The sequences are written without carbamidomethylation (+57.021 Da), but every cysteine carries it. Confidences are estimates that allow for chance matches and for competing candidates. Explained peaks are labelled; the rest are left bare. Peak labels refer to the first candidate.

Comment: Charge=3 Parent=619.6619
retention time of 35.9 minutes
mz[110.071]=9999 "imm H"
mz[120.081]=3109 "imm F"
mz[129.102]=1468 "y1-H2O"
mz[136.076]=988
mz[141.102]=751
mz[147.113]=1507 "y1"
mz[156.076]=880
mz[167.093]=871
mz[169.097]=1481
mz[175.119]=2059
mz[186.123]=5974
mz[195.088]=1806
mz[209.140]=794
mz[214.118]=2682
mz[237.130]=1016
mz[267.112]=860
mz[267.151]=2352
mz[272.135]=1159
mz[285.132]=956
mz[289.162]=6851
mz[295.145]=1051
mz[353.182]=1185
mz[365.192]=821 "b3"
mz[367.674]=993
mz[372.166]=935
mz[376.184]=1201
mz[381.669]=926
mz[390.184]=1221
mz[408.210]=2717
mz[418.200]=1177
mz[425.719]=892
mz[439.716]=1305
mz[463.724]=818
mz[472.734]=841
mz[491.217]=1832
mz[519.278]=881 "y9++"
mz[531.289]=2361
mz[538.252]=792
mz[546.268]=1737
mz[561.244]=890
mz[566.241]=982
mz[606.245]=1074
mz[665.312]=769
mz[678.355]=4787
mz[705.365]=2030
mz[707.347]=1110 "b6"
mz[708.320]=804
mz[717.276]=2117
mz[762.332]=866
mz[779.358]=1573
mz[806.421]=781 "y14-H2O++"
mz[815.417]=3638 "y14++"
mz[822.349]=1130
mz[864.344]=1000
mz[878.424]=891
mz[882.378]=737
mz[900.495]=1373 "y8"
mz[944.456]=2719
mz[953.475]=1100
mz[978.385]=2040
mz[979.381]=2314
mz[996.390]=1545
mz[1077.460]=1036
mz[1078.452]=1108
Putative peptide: INHVQDIHFEAVIGHK (medium)

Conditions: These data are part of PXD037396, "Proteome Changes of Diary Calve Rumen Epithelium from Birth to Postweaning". organism=Bos taurus. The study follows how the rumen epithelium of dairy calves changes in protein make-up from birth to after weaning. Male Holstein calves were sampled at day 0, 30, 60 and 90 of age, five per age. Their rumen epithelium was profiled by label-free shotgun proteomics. Experimental condition: strain: Holstein; material: rumen epithelium. Proteins were proteolysed with trypsin. Spectra from Q Exactive HF, fragmentation method HCD.